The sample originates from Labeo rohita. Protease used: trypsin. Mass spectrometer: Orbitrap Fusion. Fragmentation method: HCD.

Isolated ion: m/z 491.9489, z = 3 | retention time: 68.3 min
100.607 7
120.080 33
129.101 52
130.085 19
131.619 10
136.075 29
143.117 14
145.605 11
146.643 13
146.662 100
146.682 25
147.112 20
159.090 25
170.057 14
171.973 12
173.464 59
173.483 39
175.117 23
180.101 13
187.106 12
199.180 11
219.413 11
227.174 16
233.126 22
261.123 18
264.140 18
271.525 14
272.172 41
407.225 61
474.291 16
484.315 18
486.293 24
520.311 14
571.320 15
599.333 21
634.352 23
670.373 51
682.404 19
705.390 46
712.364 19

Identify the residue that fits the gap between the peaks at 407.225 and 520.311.
A gap of 113.086 fits leucine or isoleucine (L/I), residue mass 113.084.

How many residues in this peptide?
Its length is 13 residues.

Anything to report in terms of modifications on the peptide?
No modifications to list.

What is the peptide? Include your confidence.
KELLDAVANLPYK [very strong, 99%]

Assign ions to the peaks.
407.23 -> y3, 129.10 -> y1-H2O, 670.37 -> b6, 705.39 -> y6, 136.08 -> immonium Y, 634.35 -> y5, 599.33 -> b5, 147.11 -> y1, 130.09 -> y1-NH3, 484.32 -> b4, 520.31 -> y4

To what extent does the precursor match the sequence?
Theoretical m/z = 491.9486, thus error = +0.7 ppm.

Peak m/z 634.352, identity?
m/z 634.352 corresponds to y5, i.e. the last 5 residues (NLPYK), charge 1+.

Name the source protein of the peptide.
Collagen alpha-1(XII) chain (ROHU_008913, A0A498M2L1), residues 1318 to 1330.